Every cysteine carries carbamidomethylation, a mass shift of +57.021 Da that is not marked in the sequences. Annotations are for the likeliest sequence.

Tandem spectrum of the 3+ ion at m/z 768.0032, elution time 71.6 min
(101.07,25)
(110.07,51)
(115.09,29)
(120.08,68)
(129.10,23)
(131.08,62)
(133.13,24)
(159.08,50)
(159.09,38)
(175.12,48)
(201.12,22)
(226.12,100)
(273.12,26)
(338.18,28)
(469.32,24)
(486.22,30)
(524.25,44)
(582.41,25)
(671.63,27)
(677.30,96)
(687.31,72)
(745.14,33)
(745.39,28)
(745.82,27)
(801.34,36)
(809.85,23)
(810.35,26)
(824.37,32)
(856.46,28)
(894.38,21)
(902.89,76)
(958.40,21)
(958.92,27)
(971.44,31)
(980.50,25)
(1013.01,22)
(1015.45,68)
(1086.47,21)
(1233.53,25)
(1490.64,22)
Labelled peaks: {"y1": 175.12, "y4": 524.25, "y5": 687.31, "y6": 824.37, "y7": 971.44, "y7^2+": 486.22, "y8": 1086.47, "y9": 1233.53, "y11": 1490.64, "y11^2+": 745.82, "y12^2+": 809.85, "y13^2+": 902.89, "y15^2+": 1015.45, "y15^3+": 677.30, "b2": 159.08, "b3": 273.12, "y12-NH3^2+": 801.34, "y13-NH3^2+": 894.38, "y14-NH3^2+": 958.40, "a2": 131.08, "int(PQ)": 226.12, "imm(Q)": 101.07, "imm(H)": 110.07, "imm(F)": 120.08, "imm(W)": 159.09, "y12^2+ 13C": 810.35}
Candidate sequences:
1) SANPQWQEQFDFHYFSDR 99%
Molecular formula: C105H136N28O32
Theoretical neutral mass: 2300.9875 Da
Protein: Multiple C2 and transmembrane domain-containing protein 2 (MCTP2, Q6DN12)
Location: 395-412
Organism: Homo sapiens

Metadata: Species: Homo sapiens. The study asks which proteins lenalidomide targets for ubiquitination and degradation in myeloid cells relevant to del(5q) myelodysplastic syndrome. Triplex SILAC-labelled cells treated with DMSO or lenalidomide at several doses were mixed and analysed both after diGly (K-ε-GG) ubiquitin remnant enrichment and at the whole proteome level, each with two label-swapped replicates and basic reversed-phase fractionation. Sample details: extract: whole proteome; method: triplex SILAC (light/medium/heavy), basic reversed-phase fractionation, Q Exactive; silac mix: light DMSO, medium lenalidomide 1 uM, heavy lenalidomide 10 uM; fraction: 09. Digestion: trypsin. Fragmentation used: HCD.